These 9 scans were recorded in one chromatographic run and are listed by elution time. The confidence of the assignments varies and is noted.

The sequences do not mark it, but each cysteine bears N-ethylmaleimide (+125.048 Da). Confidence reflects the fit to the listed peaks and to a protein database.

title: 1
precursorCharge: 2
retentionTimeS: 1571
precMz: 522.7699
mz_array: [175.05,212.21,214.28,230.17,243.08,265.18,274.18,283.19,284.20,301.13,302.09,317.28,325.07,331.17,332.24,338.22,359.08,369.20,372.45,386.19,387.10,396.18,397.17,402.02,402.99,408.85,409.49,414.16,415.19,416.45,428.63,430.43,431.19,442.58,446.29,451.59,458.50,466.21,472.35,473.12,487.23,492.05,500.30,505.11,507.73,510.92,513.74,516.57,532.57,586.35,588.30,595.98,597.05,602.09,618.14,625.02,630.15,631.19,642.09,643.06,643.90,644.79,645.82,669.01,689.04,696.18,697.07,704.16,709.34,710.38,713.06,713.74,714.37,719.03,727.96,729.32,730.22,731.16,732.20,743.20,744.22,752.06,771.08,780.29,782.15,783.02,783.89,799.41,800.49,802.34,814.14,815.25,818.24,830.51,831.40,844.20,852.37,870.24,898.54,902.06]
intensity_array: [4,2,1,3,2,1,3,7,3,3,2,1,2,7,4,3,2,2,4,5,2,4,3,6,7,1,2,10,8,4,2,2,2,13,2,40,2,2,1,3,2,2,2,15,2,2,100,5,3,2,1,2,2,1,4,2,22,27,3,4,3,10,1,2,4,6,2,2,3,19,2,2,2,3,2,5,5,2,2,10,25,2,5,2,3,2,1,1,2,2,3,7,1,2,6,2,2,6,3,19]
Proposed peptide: AASALCAGVR selected as M+1
Estimated confidence: almost certain
Not ruled out: none close
Theoretical neutral mass: 1042.5230 Da
Cleavages seen: 7 of 9
Matched peaks: 175.05 = y1 | 274.18 = y2 | 301.13 = b4 | 331.17 = y3 | 396.18 = b5-18 | 402.02 = y4 | 414.16 = b5 | 451.59 = y8^2 | 630.15 = y5 | 642.09 = b6 | 713.06 = b7 | 743.20 = y6

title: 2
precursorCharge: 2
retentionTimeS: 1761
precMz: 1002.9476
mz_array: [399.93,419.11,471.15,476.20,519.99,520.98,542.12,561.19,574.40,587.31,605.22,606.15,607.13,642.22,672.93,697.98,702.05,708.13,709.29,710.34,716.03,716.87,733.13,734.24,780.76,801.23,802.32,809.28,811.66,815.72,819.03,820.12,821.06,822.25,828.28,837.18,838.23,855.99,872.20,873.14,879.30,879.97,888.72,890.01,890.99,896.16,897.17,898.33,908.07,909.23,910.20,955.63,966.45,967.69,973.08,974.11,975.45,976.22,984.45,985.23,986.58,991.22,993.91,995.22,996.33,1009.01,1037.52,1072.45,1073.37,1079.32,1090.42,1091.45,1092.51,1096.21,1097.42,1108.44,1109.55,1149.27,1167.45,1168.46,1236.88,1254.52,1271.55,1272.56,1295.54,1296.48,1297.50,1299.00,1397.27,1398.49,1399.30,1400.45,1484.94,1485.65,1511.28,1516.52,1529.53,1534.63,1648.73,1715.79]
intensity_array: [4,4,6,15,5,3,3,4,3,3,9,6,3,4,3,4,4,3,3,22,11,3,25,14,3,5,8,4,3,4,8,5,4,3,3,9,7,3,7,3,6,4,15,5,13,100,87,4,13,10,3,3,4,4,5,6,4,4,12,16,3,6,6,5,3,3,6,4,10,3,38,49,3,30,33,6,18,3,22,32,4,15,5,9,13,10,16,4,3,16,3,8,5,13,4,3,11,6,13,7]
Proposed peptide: VEQYSTEATVYQ(deam)EGEDR
Estimated confidence: highly likely
Not ruled out: none close
Theoretical neutral mass: 2003.8596 Da
Cleavages seen: 13 of 16
Matched peaks: 419.11 = y3 | 476.20 = y4 | 605.22 = y5 | 708.13 = b6 | 809.28 = a7 | 837.18 = b7 | 879.30 = y7-18 | 888.72 = y15^2 | 1079.32 = y9-18 | 1090.42 = b10-18 | 1091.45 = b10-17 | 1092.51 = b10-17 iso1 | 1097.42 = y9 | 1108.44 = b10 | 1168.46 = y10 | 1254.52 = b11-17 | 1271.55 = b11 | 1297.50 = y11 | 1398.49 = y12 | 1399.30 = y12 iso1 | 1400.45 = b12 | 1485.65 = y13 | 1529.53 = b13 | 1648.73 = y14 | 1715.79 = b15

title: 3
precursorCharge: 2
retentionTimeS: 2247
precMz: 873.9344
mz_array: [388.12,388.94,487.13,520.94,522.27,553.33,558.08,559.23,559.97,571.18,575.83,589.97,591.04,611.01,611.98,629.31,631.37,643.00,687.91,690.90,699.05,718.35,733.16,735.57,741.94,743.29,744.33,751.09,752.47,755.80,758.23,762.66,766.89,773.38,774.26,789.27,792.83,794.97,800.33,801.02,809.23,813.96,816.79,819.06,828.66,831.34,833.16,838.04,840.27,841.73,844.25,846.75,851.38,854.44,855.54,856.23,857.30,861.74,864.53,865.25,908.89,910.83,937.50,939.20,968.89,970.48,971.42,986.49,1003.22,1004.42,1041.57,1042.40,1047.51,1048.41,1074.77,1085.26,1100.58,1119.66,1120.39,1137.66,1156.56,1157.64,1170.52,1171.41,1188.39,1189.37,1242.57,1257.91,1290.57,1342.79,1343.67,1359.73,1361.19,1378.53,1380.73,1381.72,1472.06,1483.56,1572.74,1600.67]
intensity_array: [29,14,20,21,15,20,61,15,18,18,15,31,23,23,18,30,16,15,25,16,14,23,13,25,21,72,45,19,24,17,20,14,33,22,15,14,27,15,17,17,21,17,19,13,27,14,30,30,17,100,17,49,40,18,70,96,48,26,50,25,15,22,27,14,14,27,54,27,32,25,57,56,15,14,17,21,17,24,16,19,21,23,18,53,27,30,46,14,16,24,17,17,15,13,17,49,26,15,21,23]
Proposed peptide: M(ox)GAQTAEANINAGIAAAR selected as M+1
Estimated confidence: more likely than not
Not ruled out: M(ox)GAQTAEAN(deam)INAGIAAAR - less likely; M(ox)GAQTAEANIN(deam)AGIAAAR - less likely
Deamidation and a 13C precursor both add about 1 Da.
Matched peaks (first sequence): 388.12 = y4 | 487.13 = b5-18 | 558.08 = y6 or b6-18 | 629.31 = y7 | 743.29 = y8 | 744.33 = y8 iso1 | 758.23 = b8-18 | 856.23 = y9 | 857.30 = y9 iso1 | 864.53 = parent-18^2 | 970.48 = y10 | 1003.22 = b10 | 1041.57 = y11 | 1170.52 = y12 | 1171.41 = b12-17 | 1188.39 = b12 | 1483.56 = b16-17

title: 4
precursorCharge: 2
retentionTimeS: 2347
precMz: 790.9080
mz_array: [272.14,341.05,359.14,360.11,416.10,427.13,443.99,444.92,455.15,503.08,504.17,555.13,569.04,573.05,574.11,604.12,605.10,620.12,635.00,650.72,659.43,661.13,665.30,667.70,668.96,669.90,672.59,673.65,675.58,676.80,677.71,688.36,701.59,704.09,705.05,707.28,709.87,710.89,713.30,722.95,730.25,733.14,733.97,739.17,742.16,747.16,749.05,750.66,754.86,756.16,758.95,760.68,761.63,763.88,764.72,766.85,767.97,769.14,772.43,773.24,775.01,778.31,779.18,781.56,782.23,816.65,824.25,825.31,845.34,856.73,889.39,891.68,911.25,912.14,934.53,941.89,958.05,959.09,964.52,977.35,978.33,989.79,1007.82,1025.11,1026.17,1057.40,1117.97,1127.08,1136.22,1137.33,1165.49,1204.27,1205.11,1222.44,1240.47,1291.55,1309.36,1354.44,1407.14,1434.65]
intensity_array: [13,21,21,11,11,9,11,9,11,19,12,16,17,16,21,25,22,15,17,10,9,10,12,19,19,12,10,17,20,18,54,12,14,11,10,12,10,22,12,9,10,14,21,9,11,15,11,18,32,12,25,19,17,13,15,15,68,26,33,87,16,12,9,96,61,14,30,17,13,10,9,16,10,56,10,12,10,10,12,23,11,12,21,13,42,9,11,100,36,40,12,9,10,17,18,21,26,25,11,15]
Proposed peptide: IINLTN(deam)SGYTSGSPR
Estimated confidence: about even
Not ruled out: IINLTNSGYTSGSPR selected as M+1 - less likely
Deamidation and a 13C precursor both add about 1 Da.
Matched peaks (first sequence): 272.14 = y2 | 341.05 = b3 | 359.14 = y3 | 416.10 = y4 | 503.08 = y5 | 555.13 = b5 | 604.12 = y6 | 677.71 = y13^2 | 781.56 = parent-18^2 | 824.25 = y8 | 825.31 = y8 iso1 | 911.25 = y9 | 977.35 = b9 | 978.33 = b9 iso1 | 1026.17 = y10 | 1165.49 = b11 | 1222.44 = b12 | 1240.47 = y12 | 1291.55 = b13-18 | 1309.36 = b13 | 1354.44 = y13

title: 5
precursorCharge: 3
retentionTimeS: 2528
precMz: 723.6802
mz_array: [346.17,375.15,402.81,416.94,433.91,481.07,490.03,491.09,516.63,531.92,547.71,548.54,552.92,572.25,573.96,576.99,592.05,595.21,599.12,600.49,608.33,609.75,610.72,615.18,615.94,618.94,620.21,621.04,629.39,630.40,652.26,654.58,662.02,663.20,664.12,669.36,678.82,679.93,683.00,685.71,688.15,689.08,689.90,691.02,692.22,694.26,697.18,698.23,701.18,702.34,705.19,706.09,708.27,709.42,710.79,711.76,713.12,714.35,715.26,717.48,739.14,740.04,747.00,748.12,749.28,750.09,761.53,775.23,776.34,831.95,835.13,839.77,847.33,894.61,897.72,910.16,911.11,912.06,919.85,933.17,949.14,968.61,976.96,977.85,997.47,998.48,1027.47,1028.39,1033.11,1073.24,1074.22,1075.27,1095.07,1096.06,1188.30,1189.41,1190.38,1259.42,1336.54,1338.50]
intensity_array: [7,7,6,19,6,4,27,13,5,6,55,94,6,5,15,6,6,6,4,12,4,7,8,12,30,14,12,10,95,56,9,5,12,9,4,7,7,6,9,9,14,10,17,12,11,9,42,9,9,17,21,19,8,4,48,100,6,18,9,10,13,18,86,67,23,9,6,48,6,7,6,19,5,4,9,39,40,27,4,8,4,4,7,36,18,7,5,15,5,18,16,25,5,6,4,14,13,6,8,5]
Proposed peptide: ITGRPHGLFDYYGAEDAER selected as M+2
Estimated confidence: almost certain
Not ruled out: none close
Theoretical neutral mass: 2166.0130 Da
Cleavages seen: 12 of 18
Matched peaks: 375.15 = y3 | 490.03 = y4 | 547.71 = b10^2 | 548.54 = y14^3 | 618.94 = y5 | 620.21 = b11-18^2 | 629.39 = b11^2 | 662.02 = b6 | 689.90 = y6 | 701.18 = b7-18 | 710.79 = b12^2 | 739.14 = b13^2 | 747.00 = y7 | 775.23 = b14^2 | 839.77 = b15^2 | 910.16 = y8 | 976.96 = y17^2 | 1027.47 = y18^2 | 1073.24 = y9 | 1188.30 = y10

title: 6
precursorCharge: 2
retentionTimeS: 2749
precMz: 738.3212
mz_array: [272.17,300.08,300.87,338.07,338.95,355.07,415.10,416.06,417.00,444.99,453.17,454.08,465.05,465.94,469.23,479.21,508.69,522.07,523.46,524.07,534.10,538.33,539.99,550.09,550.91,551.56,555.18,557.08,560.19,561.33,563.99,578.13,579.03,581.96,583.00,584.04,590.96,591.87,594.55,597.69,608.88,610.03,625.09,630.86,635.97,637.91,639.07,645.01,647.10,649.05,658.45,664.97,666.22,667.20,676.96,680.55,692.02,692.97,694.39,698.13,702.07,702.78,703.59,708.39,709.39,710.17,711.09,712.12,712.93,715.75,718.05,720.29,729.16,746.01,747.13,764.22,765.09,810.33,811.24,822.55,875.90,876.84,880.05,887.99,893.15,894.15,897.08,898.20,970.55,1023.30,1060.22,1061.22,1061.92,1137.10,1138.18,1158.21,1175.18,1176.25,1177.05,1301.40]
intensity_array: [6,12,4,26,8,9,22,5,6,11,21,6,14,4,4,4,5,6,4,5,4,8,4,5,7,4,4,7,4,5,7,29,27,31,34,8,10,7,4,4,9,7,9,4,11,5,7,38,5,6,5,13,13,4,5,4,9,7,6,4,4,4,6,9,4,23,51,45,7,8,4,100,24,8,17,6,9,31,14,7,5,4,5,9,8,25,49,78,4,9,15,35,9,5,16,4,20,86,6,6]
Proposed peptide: DAIDYSVEEDYR selected as M+1
Estimated confidence: almost certain
Not ruled out: none close
Theoretical neutral mass: 1473.6260 Da
Cleavages seen: 9 of 11
Matched peaks: 300.08 = b3 | 338.07 = y2 | 415.10 = b4 | 416.06 = b4 iso1 | 453.17 = y3 | 454.08 = y3 iso1 | 550.09 = a5 | 560.19 = b5-18 | 578.13 = b5 | 581.96 = y4 | 645.01 = y10^2 | 647.10 = b6-18 | 664.97 = b6 | 711.09 = y5 | 764.22 = b7 | 810.33 = y6 | 811.24 = y6 iso1 | 893.15 = b8 | 897.08 = y7 | 1060.22 = y8 | 1158.21 = y9-17 | 1175.18 = y9

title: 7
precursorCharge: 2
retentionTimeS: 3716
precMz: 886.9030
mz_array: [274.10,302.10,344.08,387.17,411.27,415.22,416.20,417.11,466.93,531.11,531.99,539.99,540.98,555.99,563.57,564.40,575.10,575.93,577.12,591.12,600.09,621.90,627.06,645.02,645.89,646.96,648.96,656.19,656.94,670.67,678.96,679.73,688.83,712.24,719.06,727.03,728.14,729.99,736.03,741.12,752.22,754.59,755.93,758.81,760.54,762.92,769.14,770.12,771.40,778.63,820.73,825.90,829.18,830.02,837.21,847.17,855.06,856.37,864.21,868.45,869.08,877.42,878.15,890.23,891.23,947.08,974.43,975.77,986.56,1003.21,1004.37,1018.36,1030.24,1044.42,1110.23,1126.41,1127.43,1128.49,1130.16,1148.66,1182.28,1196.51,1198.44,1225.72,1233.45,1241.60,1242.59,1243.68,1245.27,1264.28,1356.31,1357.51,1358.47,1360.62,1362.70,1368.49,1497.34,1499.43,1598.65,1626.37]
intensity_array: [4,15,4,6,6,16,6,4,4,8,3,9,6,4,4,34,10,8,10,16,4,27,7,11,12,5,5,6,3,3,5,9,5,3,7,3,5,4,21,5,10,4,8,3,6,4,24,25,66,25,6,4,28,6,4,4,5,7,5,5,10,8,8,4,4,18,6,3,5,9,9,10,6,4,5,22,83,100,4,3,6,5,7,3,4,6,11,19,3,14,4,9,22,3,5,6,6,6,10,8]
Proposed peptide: DDALDDPFIN(deam)DEHVR selected as M+1
Estimated confidence: more likely than not
Not ruled out: none close
Matched peaks: 302.10 = b3 | 387.17 = a4 | 411.27 = y3 | 415.22 = b4 | 416.20 = b4 iso1 | 539.99 = y4 | 564.40 = y9^2 | 621.90 = y10^2 | 627.06 = b6-18 | 645.02 = b6 | 679.73 = y11^2 | 736.03 = y12^2 | 752.22 = y6-18 | 770.12 = y6 | 771.40 = y13^2 | 829.18 = y14^2 | 877.42 = parent-18^2 | 878.15 = parent-17^2 | 974.43 = a9 | 1127.43 = y9 | 1242.59 = y10 | 1357.51 = y11

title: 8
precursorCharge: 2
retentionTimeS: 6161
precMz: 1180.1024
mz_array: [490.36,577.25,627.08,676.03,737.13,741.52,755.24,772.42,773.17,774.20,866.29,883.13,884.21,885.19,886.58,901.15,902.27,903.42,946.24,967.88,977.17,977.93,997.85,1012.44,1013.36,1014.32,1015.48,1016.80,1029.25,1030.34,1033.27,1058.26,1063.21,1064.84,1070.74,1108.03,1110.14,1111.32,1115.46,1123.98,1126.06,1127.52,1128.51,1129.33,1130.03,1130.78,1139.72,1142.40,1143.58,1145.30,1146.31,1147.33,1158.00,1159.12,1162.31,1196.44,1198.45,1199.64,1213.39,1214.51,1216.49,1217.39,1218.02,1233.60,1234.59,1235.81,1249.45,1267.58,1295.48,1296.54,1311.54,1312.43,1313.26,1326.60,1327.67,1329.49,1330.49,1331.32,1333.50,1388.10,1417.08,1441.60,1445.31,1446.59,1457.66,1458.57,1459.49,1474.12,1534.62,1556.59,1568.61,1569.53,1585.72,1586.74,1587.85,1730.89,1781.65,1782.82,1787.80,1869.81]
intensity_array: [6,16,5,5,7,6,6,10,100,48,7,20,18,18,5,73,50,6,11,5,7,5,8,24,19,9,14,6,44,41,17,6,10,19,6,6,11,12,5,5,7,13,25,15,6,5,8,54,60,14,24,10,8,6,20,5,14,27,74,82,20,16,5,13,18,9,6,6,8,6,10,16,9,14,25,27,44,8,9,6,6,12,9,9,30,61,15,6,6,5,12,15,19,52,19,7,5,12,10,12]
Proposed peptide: SLENQSLEMIALQQ(deam)PVSSDLR
Estimated confidence: highly likely
Not ruled out: none close
Theoretical neutral mass: 2358.1737 Da
Cleavages seen: 12 of 20
Matched peaks: 490.36 = y4 | 577.25 = y5 | 676.03 = y6 | 772.42 = b7 | 773.17 = y7 | 774.20 = y7 iso1 | 883.13 = b8-18 | 901.15 = b8 | 1012.44 = y9-18 | 1013.36 = y9-18 iso1 | 1015.48 = y18^2 or b9-17 | 1127.52 = b10-18 or y20-18^2 | 1128.51 = b10-17 | 1129.33 = b10-17 iso1 | 1143.58 = y10 | 1145.30 = b10 | 1196.44 = y11-18 | 1198.45 = b11-18 | 1214.51 = y11 | 1216.49 = b11 | 1217.39 = b11 iso1 | 1311.54 = b12-18 | 1312.43 = b12-17 | 1313.26 = b12-17 iso1 | 1327.67 = y12 | 1329.49 = b12 | 1441.60 = y13-17 | 1457.66 = b13 | 1458.57 = y13 | 1459.49 = y13 iso1 | 1568.61 = b14-18 | 1569.53 = b14-17 or y14-18 | 1586.74 = b14 | 1782.82 = b16 | 1787.80 = y16 | 1869.81 = b17

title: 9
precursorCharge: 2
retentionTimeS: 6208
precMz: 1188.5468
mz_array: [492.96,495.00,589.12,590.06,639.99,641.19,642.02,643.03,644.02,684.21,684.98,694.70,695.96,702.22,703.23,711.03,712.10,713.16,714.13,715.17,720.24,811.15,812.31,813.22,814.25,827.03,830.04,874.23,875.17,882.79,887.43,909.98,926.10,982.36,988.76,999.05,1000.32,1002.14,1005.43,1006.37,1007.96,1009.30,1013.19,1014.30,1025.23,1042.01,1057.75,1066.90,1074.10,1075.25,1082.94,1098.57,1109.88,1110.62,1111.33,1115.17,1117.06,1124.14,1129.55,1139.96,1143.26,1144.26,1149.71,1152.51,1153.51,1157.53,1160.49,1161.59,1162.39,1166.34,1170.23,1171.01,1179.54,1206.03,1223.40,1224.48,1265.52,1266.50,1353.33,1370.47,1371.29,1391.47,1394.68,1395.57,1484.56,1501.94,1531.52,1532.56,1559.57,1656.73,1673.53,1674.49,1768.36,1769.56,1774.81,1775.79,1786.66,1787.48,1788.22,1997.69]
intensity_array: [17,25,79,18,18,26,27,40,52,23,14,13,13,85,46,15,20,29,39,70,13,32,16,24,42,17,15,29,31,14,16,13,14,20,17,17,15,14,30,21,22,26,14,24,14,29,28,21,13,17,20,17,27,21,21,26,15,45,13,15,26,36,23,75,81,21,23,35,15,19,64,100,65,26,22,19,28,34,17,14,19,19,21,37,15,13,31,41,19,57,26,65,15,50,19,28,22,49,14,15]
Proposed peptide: ENDEIN(deam)EHEIFMGDLPLMTK
Estimated confidence: about even
Not ruled out: EN(deam)DEINEHEIFMGDLPLMTK - less likely; ENDEINEHEIFMGDLPLMTK selected as M+1 - less likely
Deamidation and a 13C precursor both add about 1 Da.
Matched peaks (first sequence): 589.12 = y5 | 590.06 = y5 iso1 | 684.21 = y6-18 | 702.22 = y6 | 703.23 = y6 iso1 | 827.03 = b7-18 | 874.23 = y8 | 982.36 = b8 | 1005.43 = y9 | 1006.37 = y9 iso1 | 1009.30 = y17^2 | 1066.90 = y18^2 | 1111.33 = b9 | 1124.14 = y19^2 | 1152.51 = y10 | 1179.54 = parent-18^2 | 1265.52 = y11 | 1353.33 = b11-18 | 1371.29 = b11 | 1394.68 = y12 | 1484.56 = b12-18 | 1531.52 = y13 | 1559.57 = b13 | 1674.49 = b14 | 1769.56 = b15-18 | 1775.79 = y15 | 1787.48 = b15 | 1997.69 = b17

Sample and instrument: The digesting enzyme was trypsin. Spectra from Orbitrap Fusion Lumos, fragmentation method CID. MS2 resolution: low (0.5 m/z tolerance).